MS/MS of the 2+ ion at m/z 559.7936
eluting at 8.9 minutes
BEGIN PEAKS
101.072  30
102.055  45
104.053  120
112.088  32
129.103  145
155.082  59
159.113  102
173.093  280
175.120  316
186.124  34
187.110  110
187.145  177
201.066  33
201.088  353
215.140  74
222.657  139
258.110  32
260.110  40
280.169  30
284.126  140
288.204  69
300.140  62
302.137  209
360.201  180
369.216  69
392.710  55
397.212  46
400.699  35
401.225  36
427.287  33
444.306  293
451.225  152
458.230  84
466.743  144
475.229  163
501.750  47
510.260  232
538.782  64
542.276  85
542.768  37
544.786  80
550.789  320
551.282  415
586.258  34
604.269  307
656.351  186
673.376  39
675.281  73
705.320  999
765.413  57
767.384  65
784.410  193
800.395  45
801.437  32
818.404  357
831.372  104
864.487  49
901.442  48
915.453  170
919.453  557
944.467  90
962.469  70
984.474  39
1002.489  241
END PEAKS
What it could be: {"VSMQNDRIR": 0.99}
Modifications: none
Matched intensity: 39%
Protein match: Small ribosomal subunit protein uS10 (rpsJ, A0A4P6HP34)
Measured neutral mass: 1117.573 Da
Stretches of unproven order: none
Marked peaks: y1+ 175.120, y2+ 288.204, y3+ 444.306, y4++ 280.169, y5+ 673.376, y6+ 801.437, y6++ 401.225, y7++ 466.743, y8++ 510.260, b2+ 187.110, b6+ 675.281, b8+ 944.467, y5-NH3+ 656.351, y6-NH3+ 784.410, y6-NH3++ 392.710, y7-NH3+ 915.453, y7-NH3++ 458.230, y8-NH3+ 1002.489, y8-NH3++ 501.750, b3-H2O+ 300.140, a2+ 159.113, prec-H2O++ 550.789, prec-NH3++ 551.282, immonium Q 101.072, immonium M 104.053, immonium R-NH3 112.088
Likely interfering peptide: AETLTEDGQR, 2+, precursor 560.27. Ions: b2+ 201.088, b3+ 302.137, y3+ 360.201, y4+ 475.229, y5+ 604.269, y6+ 705.320, y7+ 818.404, y8+ 919.453

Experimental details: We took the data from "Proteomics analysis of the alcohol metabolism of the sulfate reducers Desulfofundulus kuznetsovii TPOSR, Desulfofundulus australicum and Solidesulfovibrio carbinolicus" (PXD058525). The proteins were cleaved with trypsin. Spectra from Orbitrap Exploris 480, fragmentation method HCD.